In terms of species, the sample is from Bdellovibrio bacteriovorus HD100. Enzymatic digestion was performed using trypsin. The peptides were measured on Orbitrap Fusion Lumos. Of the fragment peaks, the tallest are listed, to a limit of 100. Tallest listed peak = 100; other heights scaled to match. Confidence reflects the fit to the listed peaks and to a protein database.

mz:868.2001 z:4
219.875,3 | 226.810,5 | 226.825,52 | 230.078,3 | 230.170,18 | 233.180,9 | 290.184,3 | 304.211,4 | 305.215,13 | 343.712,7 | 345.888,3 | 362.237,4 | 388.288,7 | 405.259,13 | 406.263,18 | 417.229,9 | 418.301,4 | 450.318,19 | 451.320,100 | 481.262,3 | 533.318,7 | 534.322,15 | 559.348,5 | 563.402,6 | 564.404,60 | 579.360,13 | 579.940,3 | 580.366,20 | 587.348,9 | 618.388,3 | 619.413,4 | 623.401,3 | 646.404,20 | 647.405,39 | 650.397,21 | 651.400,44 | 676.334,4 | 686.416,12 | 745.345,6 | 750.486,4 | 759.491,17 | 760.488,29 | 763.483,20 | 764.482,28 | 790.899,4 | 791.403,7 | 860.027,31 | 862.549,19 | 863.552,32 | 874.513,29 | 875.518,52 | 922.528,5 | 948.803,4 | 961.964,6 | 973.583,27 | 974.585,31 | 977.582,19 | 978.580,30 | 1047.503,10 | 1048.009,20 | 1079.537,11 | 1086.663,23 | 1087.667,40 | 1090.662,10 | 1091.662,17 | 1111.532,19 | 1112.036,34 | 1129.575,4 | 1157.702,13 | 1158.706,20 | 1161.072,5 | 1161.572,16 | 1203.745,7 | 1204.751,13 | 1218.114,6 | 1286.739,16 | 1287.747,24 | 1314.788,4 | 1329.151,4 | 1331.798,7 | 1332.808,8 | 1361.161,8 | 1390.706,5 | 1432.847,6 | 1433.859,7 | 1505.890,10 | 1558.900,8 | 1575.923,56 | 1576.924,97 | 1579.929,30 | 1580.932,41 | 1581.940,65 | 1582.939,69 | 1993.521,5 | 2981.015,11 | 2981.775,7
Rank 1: [TMTpro]-GPQVM[Oxidation]AGYWNRPDETAQVLNDGWLK[TMTpro]
Certainty: highly likely, 90%
Mods: a TMTpro tag on the N-terminus, oxidation on M5 and a TMTpro tag on K25; Theoretical neutral mass: 3468.7746 Da; Error: -0.9 ppm; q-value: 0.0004; Measured neutral mass: 3468.771 Da
Peaks accounted for: whole tag = 305.215, b1 = 362.237, y1 = 451.320, a3 = 559.348, y2 = 564.404, b3 = 587.348, b4 = 686.416, y3 = 750.486, b11^2+ = 790.899, b11^2+ isotope = 791.403, y5 = 922.528, b16^2+ = 1047.503, b16^2+ isotope = 1048.009, b17^2+ = 1111.532, b17^2+ isotope = 1112.036, b18^2+ = 1161.072